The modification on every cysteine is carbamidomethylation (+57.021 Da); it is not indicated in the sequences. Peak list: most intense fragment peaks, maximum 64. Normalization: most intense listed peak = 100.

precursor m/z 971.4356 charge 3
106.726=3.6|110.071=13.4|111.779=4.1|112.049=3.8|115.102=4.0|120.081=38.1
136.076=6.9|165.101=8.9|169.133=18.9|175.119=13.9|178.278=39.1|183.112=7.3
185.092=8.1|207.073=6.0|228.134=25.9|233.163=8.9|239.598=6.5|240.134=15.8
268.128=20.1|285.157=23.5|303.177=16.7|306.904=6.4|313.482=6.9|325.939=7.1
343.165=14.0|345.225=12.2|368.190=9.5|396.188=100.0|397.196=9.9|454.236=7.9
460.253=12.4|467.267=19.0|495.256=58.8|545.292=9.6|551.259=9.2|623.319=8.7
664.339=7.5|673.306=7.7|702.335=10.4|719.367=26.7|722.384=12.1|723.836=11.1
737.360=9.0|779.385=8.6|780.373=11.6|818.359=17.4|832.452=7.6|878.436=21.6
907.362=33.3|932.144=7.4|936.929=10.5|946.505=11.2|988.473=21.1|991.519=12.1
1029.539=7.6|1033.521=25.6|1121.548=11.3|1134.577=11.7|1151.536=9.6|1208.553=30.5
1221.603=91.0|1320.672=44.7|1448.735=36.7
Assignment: IDNPVGTGFSFTDDTHGYAVNEDDVAR
Probability: 90%
Chemical formula: C125H182N34O47; Precursor mass error: -1.6 ppm; Explained intensity: 20%; Backbone bonds with an ion: 10 of 26; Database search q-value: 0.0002; From protein: Probable serine carboxypeptidase CPVL (CPVL, Q9H3G5); Organism: Homo sapiens; Precursor neutral mass: 2911.285 Da; Peptide ends: one end was not made by the enzyme
Assignments: {"110.071": "imm. H", "120.081": "imm. F", "136.076": "imm. Y", "175.119": "y1", "343.165": "b3", "345.225": "y3", "460.253": "y4", "673.306": "y12++", "723.836": "y13++", "737.360": "b8-NH3", "818.359": "y7", "988.473": "b10", "1151.536": "y10", "1208.553": "y11"}

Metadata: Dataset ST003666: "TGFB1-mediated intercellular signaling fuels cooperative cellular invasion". Origin (species): Homo sapiens. Sample details: material: conditioned medium; strain: leader subpopulation. The sample was digested using trypsin. Fragmentation by HCD; spectra measured on Thermo Orbitrap Fusion Lumos Tribrid.